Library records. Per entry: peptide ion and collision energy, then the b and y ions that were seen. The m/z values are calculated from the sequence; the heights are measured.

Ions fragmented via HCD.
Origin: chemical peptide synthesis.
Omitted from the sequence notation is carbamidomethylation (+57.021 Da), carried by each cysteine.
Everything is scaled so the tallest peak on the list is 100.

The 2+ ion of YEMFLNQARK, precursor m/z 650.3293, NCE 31
147.113 20 y(1)
293.113 100 b(2)
303.214 4 y(2)
365.222 4 y(6)++
374.251 9 y(3)
424.154 22 b(3)
438.756 12 y(7)++
502.310 11 y(4)
504.276 44 y(8)++
568.798 15 y(9)++
571.222 4 b(4)
616.353 53 y(5)
729.437 56 y(6)
876.505 59 y(7)
1007.545 63 y(8)
1136.588 9 y(9)
1153.546 2 b(9)

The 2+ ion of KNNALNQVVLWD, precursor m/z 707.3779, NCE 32
134.045 2 y(1)
243.145 3 b(2)
320.124 100 y(2)
328.180 4 b(6)++
357.188 4 b(3)
392.209 35 b(7)++
428.225 11 b(4)
433.208 16 y(3)
441.743 33 b(8)++
491.277 8 b(9)++
532.277 2 y(4)
541.309 20 b(5)
640.859 10 b(11)++
655.352 12 b(6)
783.411 38 b(7)
882.479 47 b(8)
981.548 62 b(9)
1094.632 54 b(10)

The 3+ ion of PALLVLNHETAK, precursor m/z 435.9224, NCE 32
147.113 40 y(1)
169.097 100 b(2)
218.150 12 y(2)
282.181 67 b(3)
293.153 15 y(5)++
319.198 18 y(3)
350.175 9 y(6)++
395.265 50 b(4)
406.717 23 y(7)++
429.763 3 b(8)++
448.240 29 y(4)
456.251 31 y(8)++
494.334 19 b(5)
512.793 35 y(9)++
544.809 2 b(10)++
569.335 13 y(10)++
580.327 2 b(11)++
585.299 42 y(5)
604.854 14 y(11)++
607.418 4 b(6)
699.342 58 y(6)
721.461 3 b(7)
812.426 77 y(7)
911.495 54 y(8)
1024.579 21 y(9)

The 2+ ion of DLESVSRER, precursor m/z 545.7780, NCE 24
175.119 22 y(1)
229.118 7 b(2)
304.162 2 y(2)
358.161 4 b(3)
367.201 31 y(6)++
431.723 5 y(7)++
488.265 100 y(8)++
547.295 2 y(4)
733.395 2 y(6)
862.438 2 y(7)
916.437 21 b(8)

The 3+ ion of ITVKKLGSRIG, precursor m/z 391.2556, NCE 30
189.123 1 y(2)
215.139 9 b(2)
365.732 16 y(7)++
429.780 63 y(8)++
432.257 6 y(4)
479.314 31 y(9)++
489.278 59 y(5)
492.322 2 b(9)++
529.838 100 y(10)++
570.397 8 b(5)
602.362 71 y(6)
730.457 64 y(7)
858.552 17 y(8)

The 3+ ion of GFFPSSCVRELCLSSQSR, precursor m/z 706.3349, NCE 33
175.119 5 y(1)
205.097 9 b(2)
352.166 2 b(3)
477.242 1 y(4)
564.274 6 y(5)
618.312 1 y(10)++
667.846 1 y(11)++
677.358 4 y(6)
747.861 7 y(12)++
791.377 16 y(13)++
834.893 43 y(14)++
837.388 3 y(7)
883.420 100 y(15)++
950.472 2 y(8)
956.954 13 y(16)++
1079.515 1 y(9)

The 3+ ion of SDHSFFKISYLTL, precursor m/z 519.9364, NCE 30
132.102 100 y(1)
203.066 4 b(2)
233.150 80 y(2)
340.125 20 b(3)
425.198 4 b(7)++
427.157 17 b(4)
481.740 16 b(8)++
525.256 9 b(9)++
574.226 20 b(5)
606.788 38 b(10)++
663.330 20 b(11)++
713.854 8 b(12)++
721.294 35 b(6)
849.389 21 b(7)
962.473 15 b(8)